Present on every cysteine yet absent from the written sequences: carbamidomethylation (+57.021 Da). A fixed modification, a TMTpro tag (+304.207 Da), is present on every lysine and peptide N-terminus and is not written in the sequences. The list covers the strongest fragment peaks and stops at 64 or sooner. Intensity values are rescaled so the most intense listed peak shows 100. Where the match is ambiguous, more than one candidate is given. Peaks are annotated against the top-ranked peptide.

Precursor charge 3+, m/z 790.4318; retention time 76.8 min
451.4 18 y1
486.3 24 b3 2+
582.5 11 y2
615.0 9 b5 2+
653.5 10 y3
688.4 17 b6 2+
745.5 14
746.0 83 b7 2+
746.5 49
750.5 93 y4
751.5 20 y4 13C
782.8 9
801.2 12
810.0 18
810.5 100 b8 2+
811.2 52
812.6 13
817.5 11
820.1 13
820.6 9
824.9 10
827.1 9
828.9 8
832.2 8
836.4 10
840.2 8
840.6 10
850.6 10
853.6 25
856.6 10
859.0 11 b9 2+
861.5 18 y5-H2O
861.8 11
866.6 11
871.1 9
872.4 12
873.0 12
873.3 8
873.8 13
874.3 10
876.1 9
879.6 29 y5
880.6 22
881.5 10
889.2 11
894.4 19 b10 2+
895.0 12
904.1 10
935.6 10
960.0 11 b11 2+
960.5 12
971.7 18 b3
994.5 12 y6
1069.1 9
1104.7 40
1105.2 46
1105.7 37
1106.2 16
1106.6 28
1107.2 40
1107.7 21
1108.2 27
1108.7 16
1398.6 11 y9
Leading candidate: KSFPCFDEPAMK (99%)
Formula: C89[13C]21H172N18[15N]6O28S2; Monoisotopic mass: 2368.2741 Da; Intensity explained: 40%; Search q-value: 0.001; Precursor neutral mass: 2368.274 Da

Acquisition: Species sampled: Macaca mulatta. Experimental condition: run type: fraction series; material: seminal fluid; mixed conditions: pre-THC, moderate THC, heavy THC and post-discontinuation samples plus pooled reference. The digesting enzyme was trypsin. Which instrument? Orbitrap Fusion. Fragments were measured at unit resolution, so match them within 0.5 m/z.